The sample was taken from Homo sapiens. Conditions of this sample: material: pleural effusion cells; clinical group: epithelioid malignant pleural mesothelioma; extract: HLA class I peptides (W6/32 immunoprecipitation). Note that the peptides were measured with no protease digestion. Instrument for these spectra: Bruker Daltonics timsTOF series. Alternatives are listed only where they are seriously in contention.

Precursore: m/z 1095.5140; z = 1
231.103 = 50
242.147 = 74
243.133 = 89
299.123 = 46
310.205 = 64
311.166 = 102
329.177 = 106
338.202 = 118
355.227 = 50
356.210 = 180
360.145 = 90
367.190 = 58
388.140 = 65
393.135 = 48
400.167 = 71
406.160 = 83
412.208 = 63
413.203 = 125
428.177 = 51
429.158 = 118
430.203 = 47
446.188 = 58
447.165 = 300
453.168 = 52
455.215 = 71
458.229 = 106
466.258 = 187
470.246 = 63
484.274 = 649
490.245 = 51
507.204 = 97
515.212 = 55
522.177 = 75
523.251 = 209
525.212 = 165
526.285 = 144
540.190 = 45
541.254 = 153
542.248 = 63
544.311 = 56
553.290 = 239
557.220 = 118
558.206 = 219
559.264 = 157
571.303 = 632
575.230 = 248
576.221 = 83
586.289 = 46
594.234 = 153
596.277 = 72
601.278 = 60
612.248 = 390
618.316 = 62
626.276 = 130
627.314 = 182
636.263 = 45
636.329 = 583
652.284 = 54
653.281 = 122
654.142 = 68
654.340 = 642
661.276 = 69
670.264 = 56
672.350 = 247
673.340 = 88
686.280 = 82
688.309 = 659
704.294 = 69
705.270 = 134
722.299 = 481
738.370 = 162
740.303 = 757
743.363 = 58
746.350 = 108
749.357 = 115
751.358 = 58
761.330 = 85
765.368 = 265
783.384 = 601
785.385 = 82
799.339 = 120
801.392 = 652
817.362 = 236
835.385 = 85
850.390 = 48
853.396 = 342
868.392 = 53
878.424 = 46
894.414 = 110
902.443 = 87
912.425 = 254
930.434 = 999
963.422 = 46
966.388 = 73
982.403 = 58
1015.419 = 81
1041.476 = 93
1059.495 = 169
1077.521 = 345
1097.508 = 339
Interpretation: EIIQSTEEF - 99%
Error: -5.9 ppm; Explained intensity: 53%; Observed mass: 1094.507 Da
Matched peaks: int(IQ) at 242.147, b2 at 243.133, int(IQS-18) at 311.166, int(IQS) at 329.177, int(IIQ) at 355.227, b3 at 356.210, y3-18 at 406.160, int(QSTE) at 446.188, int(STEE) at 447.165, b4-18 at 466.258, b4 at 484.274, y4-18 at 507.204, y4 at 525.212, b5-18 at 553.290, b5 at 571.303, y5-18 at 594.234, y5 at 612.248, b6-18 at 654.340, b6 at 672.350, y6-18 at 722.299, y6 at 740.303, b7-18 at 783.384, b7 at 801.392, y7-18 at 835.385, y7 at 853.396, a8 at 902.443, b8-18 at 912.425, b8 at 930.434, p-18 at 1077.521